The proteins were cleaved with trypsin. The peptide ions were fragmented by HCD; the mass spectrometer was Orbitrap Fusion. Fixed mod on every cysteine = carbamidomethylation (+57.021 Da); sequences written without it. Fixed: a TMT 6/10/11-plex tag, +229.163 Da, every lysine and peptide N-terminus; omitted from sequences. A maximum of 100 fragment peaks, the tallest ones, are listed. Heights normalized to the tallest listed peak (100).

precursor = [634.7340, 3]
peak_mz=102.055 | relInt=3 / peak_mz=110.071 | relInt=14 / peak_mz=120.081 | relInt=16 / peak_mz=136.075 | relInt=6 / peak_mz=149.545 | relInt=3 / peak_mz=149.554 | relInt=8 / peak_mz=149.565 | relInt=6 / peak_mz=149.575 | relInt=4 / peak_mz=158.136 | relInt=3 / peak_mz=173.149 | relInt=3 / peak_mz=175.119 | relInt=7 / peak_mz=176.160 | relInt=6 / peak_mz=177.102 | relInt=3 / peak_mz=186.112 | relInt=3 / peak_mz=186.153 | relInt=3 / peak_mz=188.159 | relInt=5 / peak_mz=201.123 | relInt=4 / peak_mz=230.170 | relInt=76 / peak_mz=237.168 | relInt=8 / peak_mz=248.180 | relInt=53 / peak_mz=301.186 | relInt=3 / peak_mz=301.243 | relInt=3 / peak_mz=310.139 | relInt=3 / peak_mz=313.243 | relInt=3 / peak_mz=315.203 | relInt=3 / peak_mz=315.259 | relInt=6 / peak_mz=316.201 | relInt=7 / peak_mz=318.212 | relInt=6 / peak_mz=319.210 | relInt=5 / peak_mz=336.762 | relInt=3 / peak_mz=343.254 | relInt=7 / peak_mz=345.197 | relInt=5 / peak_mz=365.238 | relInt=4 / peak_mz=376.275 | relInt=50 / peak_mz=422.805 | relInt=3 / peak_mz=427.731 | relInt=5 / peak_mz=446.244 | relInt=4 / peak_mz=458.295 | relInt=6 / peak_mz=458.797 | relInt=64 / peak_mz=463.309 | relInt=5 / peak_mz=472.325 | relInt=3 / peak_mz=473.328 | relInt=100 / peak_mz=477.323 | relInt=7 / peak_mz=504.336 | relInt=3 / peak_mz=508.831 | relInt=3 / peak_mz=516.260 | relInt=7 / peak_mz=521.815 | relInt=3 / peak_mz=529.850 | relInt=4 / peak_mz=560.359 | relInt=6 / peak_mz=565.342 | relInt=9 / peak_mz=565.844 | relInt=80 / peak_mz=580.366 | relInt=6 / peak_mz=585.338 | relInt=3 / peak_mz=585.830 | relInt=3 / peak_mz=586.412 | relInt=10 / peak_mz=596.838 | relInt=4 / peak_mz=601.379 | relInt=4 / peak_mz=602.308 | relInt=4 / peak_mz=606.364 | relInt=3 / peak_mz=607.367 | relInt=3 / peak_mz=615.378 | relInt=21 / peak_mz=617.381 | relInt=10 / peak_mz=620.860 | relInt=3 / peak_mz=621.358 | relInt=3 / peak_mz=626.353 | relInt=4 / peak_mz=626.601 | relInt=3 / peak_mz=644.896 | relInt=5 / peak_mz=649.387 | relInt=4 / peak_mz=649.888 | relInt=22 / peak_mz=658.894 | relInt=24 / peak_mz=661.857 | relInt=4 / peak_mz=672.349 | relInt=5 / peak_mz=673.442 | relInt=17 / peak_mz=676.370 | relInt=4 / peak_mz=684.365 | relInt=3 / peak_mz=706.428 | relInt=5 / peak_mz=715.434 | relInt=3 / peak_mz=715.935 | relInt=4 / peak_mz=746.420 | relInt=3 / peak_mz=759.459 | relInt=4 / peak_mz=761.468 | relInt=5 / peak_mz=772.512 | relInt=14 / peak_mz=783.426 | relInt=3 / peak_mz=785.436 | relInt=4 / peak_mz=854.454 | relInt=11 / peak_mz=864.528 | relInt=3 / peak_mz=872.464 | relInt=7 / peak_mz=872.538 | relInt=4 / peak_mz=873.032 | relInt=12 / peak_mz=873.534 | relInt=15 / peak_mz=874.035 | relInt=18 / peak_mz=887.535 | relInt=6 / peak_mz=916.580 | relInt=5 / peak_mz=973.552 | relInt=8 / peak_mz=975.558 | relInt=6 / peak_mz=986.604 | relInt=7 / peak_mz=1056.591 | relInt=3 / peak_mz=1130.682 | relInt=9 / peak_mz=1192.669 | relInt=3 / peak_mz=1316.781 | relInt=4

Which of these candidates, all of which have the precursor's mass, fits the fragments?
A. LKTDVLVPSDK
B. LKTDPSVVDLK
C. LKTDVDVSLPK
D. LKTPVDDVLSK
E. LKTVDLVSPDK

Option C, LKTDVDVSLPK. Matched b and y ions: 6 for A, 5 for B, 17 for C, 3 for D and 3 for E.

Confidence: 0.99
Peaks accounted for: 201.123 = SL internal, 230.170 = tag ion, 237.168 = y2++, 315.259 = a1, 343.254 = b1, 376.275 = y1, 458.797 = b4++, 473.328 = y2, 565.844 = b6++, 586.412 = y3, 615.378 = b7++, 649.888 = b8-H2O++, 658.894 = b8++, 673.442 = y4, 706.428 = b9-H2O++, 715.434 = b9++, 715.935 = b9++ isotope, 772.512 = y5, 887.535 = y6, 916.580 = b4, 986.604 = y7, 1130.682 = b6, 1316.781 = b8